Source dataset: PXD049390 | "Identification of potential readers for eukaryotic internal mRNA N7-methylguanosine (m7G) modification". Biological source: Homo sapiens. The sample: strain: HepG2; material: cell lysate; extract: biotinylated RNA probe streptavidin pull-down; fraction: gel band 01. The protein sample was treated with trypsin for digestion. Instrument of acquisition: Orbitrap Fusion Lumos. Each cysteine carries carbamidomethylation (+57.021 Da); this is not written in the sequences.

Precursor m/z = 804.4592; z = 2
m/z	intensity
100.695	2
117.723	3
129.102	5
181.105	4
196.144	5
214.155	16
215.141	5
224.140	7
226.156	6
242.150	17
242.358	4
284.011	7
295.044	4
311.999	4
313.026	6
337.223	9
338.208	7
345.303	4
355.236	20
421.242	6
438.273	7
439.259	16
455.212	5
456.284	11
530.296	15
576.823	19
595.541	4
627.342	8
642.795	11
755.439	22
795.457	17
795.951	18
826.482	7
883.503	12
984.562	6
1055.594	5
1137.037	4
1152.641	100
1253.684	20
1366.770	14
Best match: QLLTPATGAPKPQGTK, 99%
Error: -0.3 ppm
Share of listed intensity explained: 85%
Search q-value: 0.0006
Source protein: DNA-directed RNA polymerase I subunit RPA1 (POLR1A, O95602)
Protein positions: 521-536
Peak assignments: 129.102 = y1-H2O+ | 214.155 = a2+ | 215.141 = LT internal | 224.140 = b2-H2O+ | 226.156 = PK internal | 242.150 = b2+ | 337.223 = b3-H2O+ | 338.208 = b3-NH3+ | 355.236 = b3+ | 438.273 = b4-H2O+ | 439.259 = b4-NH3+ | 456.284 = b4+ | 530.296 = y5+ | 576.823 = y12++ | 627.342 = y13++ | 755.439 = y7+ | 795.457 = precursor-H2O++ | 795.951 = precursor-NH3++ | 826.482 = y8+ | 883.503 = y9+ | 984.562 = y10+ | 1055.594 = y11+ | 1152.641 = y12+ | 1253.684 = y13+ | 1366.770 = y14+